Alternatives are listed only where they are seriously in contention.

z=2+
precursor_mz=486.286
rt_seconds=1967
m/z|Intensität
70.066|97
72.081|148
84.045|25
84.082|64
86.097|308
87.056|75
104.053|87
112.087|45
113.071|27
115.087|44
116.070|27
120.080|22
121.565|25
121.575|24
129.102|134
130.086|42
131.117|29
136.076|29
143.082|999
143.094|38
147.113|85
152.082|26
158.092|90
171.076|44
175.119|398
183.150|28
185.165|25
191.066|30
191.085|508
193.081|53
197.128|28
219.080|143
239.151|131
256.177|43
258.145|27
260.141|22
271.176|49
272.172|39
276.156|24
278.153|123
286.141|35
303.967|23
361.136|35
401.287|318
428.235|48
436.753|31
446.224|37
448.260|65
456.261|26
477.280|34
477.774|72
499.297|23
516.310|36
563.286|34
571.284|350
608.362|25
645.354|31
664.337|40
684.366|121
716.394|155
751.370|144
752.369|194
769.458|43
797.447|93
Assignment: VRAEDLLR
Posterior probability: 99%
Chemical formula: C41H74N14O13; Theoretical neutral mass: 970.5560 Da; Intensity explained: 43%; Bonds covered: 7 of 7; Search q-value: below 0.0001; Species: Mus musculus; Order not shown by the fragments: none
Identified fragments:
175.119,y1
401.287,y3
516.310,y4
645.354,y5
716.394,y6
436.753,y7^2+
256.177,b2
456.261,b4
571.284,b5
286.141,b5^2+
684.366,b6
797.447,b7
158.092,y1-NH3
271.176,y2-NH3
499.297,y4-NH3
428.235,y7-NH3^2+
239.151,b2-NH3
769.458,a7
477.280,prec-H2O^2+
477.774,prec-NH3^2+
72.081,immonium V
84.045,immonium E-H2O
86.097,immonium L/I
112.087,immonium R-NH3
Probable co-eluting peptide: SMSTDGLMK/2 at m/z 485.22, with y1 147.113, b2 219.080, y2 278.153, y4 448.260, y5 563.286, y6 664.337, y7 751.370

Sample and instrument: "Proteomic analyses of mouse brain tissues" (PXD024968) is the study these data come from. This one is from Mus musculus. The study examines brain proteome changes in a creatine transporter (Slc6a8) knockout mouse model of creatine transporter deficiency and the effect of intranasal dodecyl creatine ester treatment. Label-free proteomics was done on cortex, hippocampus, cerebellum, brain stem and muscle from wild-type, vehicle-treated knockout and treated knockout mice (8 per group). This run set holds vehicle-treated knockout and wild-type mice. Proteins were digested with trypsin. These are HCD spectra acquired on Q Exactive HF.